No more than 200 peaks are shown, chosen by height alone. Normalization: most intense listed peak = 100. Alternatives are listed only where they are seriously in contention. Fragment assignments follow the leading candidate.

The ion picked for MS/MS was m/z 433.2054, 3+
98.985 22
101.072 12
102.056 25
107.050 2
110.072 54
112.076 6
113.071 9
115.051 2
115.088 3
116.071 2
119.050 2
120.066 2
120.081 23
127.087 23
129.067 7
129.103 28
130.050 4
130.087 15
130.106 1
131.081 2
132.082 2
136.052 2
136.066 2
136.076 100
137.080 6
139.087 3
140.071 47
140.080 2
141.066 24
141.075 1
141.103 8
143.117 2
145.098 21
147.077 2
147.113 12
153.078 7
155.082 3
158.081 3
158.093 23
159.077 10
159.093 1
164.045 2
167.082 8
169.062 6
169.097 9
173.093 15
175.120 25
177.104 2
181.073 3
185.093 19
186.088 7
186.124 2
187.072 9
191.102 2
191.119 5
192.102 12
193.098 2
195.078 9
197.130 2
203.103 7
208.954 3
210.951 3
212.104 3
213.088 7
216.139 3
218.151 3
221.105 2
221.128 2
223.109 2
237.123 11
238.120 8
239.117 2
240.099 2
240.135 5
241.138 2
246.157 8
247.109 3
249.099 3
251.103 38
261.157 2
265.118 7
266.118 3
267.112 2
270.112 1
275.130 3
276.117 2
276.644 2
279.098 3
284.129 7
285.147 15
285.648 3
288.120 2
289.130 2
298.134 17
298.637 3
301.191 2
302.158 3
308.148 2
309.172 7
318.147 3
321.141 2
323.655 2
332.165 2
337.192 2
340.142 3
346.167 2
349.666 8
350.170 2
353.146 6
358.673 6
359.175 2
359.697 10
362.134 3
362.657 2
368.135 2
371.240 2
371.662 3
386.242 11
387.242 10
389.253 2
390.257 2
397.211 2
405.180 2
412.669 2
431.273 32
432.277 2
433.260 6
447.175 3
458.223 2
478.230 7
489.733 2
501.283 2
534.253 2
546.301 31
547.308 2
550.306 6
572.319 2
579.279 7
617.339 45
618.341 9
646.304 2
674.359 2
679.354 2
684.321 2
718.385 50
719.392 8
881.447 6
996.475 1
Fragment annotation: [(175.12, "y1"), (246.16, "y2"), (431.27, "y3"), (216.14, "y3^2"), (546.30, "y4"), (617.34, "y5"), (309.17, "y5^2"), (718.39, "y6"), (359.70, "y6^2"), (881.45, "y7"), (996.48, "y8"), (158.09, "y1-NH3"), (489.73, "y8-H2O^2"), (213.09, "b2-H2O"), (102.06, "a1"), (203.10, "a2"), (288.12, "internal TAD"), (136.08, "immonium Y"), (137.08, "immonium Y M+1"), (432.28, "y3 M+1"), (547.31, "y4 M+1"), (618.34, "y5 M+1"), (719.39, "y6 M+1")]
Assignment: ETADYTADK[Carbamidomethyl]AR [highly likely]
Modifications: carbamidomethylation on K9
Mass error: -0.2 ppm
Backbone bonds with an ion: 8 of 10

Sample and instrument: Taxon: Arabidopsis thaliana. The sample: strain: Col-0; genotype: wild type; extract: heat-stable protein fraction. Digestion of the proteins employed trypsin. For these measurements the instrument was Q Exactive HF and fragmentation was done by HCD.